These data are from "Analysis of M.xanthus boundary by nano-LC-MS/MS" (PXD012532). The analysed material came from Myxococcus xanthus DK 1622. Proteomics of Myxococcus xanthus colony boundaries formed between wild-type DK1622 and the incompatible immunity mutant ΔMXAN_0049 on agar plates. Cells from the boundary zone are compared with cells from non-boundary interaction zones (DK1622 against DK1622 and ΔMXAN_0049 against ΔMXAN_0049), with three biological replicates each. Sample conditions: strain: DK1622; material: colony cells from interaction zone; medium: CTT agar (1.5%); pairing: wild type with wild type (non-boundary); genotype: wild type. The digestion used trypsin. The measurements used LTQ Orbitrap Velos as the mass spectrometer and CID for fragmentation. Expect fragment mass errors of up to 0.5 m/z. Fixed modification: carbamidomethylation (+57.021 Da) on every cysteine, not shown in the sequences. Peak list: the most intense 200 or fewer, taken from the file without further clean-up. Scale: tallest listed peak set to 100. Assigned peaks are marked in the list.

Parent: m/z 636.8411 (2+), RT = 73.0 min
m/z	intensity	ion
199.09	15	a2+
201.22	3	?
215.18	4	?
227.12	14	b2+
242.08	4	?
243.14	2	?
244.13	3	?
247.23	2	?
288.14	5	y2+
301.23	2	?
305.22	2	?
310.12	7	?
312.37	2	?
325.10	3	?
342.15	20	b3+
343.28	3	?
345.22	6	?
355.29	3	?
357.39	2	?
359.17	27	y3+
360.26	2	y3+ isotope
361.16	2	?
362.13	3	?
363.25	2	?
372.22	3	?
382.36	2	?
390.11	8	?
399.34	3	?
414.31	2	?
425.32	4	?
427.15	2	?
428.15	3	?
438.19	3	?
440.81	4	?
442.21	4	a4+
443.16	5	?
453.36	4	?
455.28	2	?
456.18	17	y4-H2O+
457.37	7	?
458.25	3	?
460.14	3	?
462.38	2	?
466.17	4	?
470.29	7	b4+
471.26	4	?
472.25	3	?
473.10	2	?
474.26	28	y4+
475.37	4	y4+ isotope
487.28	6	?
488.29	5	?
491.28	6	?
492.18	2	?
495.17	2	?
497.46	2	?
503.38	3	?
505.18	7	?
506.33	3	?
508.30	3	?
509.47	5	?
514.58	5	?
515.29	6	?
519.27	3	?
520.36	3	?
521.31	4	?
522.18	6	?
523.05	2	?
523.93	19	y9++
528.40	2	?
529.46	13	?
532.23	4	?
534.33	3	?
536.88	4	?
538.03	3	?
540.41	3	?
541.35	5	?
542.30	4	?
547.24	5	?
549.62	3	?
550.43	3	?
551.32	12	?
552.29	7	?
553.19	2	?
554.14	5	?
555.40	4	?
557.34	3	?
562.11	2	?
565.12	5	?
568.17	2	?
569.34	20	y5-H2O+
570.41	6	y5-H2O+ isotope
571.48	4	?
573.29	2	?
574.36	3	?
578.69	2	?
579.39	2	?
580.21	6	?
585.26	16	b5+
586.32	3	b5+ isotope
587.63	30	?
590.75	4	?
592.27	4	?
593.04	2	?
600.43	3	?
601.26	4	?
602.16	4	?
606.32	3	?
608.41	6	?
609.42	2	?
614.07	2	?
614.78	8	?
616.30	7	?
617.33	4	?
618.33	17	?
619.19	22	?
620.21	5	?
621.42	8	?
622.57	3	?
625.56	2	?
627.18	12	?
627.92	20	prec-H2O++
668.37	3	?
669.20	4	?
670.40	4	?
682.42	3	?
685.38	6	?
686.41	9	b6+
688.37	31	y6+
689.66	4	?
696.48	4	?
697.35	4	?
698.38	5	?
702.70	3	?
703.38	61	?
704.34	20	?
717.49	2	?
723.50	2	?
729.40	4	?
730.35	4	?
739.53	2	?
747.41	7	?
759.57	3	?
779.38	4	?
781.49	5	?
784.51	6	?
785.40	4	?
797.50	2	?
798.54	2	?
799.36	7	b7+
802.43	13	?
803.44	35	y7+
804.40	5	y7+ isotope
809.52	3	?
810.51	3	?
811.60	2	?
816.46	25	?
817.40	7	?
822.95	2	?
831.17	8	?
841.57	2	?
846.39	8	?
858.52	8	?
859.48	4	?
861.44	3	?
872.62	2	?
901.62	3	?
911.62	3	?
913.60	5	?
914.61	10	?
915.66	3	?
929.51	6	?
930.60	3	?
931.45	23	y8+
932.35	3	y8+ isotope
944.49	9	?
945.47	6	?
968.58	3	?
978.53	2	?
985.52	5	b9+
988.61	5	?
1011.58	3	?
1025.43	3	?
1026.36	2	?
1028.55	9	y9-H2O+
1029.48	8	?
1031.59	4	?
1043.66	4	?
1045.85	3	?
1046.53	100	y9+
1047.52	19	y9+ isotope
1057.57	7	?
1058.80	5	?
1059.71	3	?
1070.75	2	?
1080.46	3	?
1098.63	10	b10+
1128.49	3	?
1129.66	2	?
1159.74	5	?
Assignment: LLDQDTLDALR
Posterior probability: 0.99
Chemical formula: C54H93N15O20 | Theoretical neutral mass: 1271.6721 Da | Mass error: -3.5 ppm | Intensity explained: 36% | Backbone bonds with an ion: 9 of 10 | Protein's organism: Myxococcus xanthus | Precursor neutral mass: 1271.668 Da